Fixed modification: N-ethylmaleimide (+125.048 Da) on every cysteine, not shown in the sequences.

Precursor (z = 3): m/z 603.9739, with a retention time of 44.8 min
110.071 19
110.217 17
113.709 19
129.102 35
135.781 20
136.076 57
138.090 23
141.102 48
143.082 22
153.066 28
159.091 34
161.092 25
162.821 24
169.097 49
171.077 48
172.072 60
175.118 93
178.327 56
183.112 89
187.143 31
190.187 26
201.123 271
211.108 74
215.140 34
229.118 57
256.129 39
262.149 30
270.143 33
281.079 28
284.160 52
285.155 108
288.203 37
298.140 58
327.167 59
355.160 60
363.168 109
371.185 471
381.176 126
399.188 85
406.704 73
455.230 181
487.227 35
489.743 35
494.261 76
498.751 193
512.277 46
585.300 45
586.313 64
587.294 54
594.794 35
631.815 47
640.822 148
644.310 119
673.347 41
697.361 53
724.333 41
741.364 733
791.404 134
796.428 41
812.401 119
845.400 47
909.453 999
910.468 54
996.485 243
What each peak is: y1 +R = 175.118, y2 +S = 262.149, y6 = 644.310, y7 +P = 741.364, y7^2 = 371.185, y8 +A = 812.401, y8^2 = 406.704, y9 +P = 909.453, y9^2 = 455.230, y10 +S = 996.485, y10^2 = 498.751, y13^2 +GNL = 640.822, y14^2 +L = 697.361, y16^2 +ST = 791.404, b2 +EV = 229.118, y7-17 = 724.333, y10-18^2 = 489.743, y13-18^2 = 631.815, b2-18 = 211.108, b3-18 = 298.140, b4-18 = 399.188, a2 = 201.123, internal PA-28 = 141.102, internal PA = 169.097, internal GN = 172.072, internal TL-28 = 187.143, internal TL = 215.140, internal SPA = 256.129, internal LGN = 285.155, imm. H = 110.071
Assignment: EVSTLGNLSPAPGSTHSR [99%]
Formula: C75H124N24O28; Calculated monoisotopic mass: 1808.9017 Da; Explained intensity: 75%; Bonds covered: 10 of 17; Neutral mass: 1808.900 Da; Peptide ends: one end was not made by the enzyme; Stretches of unproven order: E1-V2, S3-T4, G6-L8, G13-H16

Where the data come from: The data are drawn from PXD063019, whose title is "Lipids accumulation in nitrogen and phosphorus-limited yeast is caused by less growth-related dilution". Species in the dataset: Yarrowia lipolytica and Rhodotorula toruloides. The sample: strain: IFO0880; material: cells; method: label-free data-dependent acquisition, Orbitrap Fusion Lumos. The digesting enzyme was trypsin. The spectra were recorded with HCD fragmentation.